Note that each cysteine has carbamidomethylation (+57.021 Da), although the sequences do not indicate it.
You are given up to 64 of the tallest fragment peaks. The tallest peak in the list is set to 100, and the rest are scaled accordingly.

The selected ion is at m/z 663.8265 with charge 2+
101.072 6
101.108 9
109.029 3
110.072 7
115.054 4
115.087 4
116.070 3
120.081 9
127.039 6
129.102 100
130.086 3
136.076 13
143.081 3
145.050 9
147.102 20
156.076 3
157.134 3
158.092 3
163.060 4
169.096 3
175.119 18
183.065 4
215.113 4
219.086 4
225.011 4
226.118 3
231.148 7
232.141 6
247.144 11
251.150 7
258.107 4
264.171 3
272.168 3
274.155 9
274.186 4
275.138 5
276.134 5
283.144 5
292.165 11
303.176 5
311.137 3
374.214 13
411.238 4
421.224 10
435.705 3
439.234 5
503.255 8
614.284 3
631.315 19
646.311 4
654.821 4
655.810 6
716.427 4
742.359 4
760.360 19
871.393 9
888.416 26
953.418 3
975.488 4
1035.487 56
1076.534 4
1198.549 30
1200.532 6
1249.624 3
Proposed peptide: KYFQEQEAAGR (firm)
PTMs: none
Explained intensity: 57%
Protein's organism: Chlamydomonas reinhardtii
Fragment ions: 101.072 = Q immonium, 101.108 = a1, 115.087 = int AA-CO, 120.081 = F immonium, 136.076 = Y immonium, 143.081 = int AA, 158.092 = y1-NH3, 175.119 = y1, 215.113 = y2-NH3, 232.141 = y2, 258.107 = int QE, 264.171 = a2, 274.155 = b2-H2O, 275.138 = b2-NH3, 276.134 = int FQ, 283.144 = int YF-CO, 292.165 = b2, 303.176 = y3, 311.137 = int YF, 374.214 = y4, 411.238 = a3, 421.224 = b3-H2O, 435.705 = y8-H2O++, 439.234 = b3, 503.255 = y5, 614.284 = y6-NH3, 631.315 = y6, 654.821 = precursor-H2O++, 760.360 = y7, 871.393 = y8-NH3, 888.416 = y8, 1035.487 = y9, 1198.549 = y10

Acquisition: The sample material stems from Chlamydomonas reinhardtii. Sample details: strain: 21gr (CC-1690, mt+); genotype: wild type; material: cilia. Proteins were digested with trypsin. Precursors were fragmented using HCD; instrument: Q Exactive HF.